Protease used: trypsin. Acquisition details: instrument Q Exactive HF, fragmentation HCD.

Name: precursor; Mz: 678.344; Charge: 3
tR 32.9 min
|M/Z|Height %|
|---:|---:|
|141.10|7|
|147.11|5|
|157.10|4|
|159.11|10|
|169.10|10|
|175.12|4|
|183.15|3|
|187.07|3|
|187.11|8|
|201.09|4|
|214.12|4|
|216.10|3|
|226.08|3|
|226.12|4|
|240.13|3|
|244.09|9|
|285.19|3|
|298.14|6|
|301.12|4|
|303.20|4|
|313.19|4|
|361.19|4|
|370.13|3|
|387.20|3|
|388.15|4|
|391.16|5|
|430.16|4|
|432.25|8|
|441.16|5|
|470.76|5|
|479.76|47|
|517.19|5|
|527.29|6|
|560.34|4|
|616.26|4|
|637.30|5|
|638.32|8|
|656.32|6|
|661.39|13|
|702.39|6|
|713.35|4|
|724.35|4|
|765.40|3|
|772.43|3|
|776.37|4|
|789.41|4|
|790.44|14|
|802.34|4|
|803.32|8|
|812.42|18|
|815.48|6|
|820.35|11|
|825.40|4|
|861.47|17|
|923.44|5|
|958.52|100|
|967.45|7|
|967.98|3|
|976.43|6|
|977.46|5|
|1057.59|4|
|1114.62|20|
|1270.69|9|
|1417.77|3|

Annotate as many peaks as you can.
y1 147.11, GV internal 157.10, a2 159.11, b2-H2O 169.10, GE internal 187.07, b2 187.11, AE internal 201.09, GVG internal 214.12, EN-CO internal 216.10, EN-H2O internal 226.08, b3-H2O 226.12, EN internal 244.09, y3-H2O 285.19, PAE internal 298.14, GEN internal 301.12, y3 303.20, GVGV internal 313.19, FGVG internal 361.19, y7-NH3++ 387.20, SGEN internal 388.15, NEF internal 391.16, GENE internal 430.16, y4 432.25, y9-H2O++ 470.76, y9++ 479.76, PAETK internal 527.29, y5 560.34, b6 616.26, y6 661.39, y15-NH3++ 765.40, y7-H2O 772.43, y7 790.44, b8-H2O 802.34, b8-NH3 803.32, b8 820.35, y8 861.47, y9 958.52, b10 976.43, y10 1057.59, y11 1114.62, y13 1270.69, y14 1417.77

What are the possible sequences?
VSGENEFGVGVPAETKEGVK, 0.99

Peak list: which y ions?
y1, y3, y4, y5, y6, y7, y8, y9, y10, y11, y13 and y14.

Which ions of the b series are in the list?
b2, b6, b8 and b10.